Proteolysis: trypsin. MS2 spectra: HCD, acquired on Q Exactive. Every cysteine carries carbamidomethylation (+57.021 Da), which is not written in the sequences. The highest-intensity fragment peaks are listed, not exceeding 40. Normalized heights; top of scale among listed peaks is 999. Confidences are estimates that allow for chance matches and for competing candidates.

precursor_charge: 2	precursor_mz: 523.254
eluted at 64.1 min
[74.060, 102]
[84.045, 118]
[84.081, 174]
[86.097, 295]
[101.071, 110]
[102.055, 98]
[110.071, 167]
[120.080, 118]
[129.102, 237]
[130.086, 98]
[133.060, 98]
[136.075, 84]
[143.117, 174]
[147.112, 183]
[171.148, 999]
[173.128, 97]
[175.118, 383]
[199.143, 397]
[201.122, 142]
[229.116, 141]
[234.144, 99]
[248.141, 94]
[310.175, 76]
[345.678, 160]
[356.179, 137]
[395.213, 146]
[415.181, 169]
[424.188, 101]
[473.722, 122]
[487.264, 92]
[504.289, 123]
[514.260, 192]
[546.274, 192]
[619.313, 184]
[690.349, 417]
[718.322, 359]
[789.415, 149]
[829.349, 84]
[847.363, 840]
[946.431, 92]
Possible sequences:
* VVEGDSFHR, secure
Modifications: none | Formula: C45H68N14O15 | Theoretical neutral mass: 1044.4989 Da | Share of listed intensity explained: 57% | Bond coverage: 5 of 8 | Neutral mass: 1044.493 Da | Order not shown by the fragments: G4-D5, S6-H8
Fragment matches: 175.118 (y1), 546.274 (y4), 718.322 (y6), 847.363 (y7), 424.188 (y7++), 946.431 (y8), 473.722 (y8++), 199.143 (b2), 829.349 (y7-H2O), 415.181 (y7-H2O++), 310.175 (b3-H2O), 171.148 (a2), 201.122 (internal VE-CO), 229.116 (internal VE), 84.045 (imm. E-H2O), 102.055 (imm. E), 110.071 (imm. H), 120.080 (imm. F)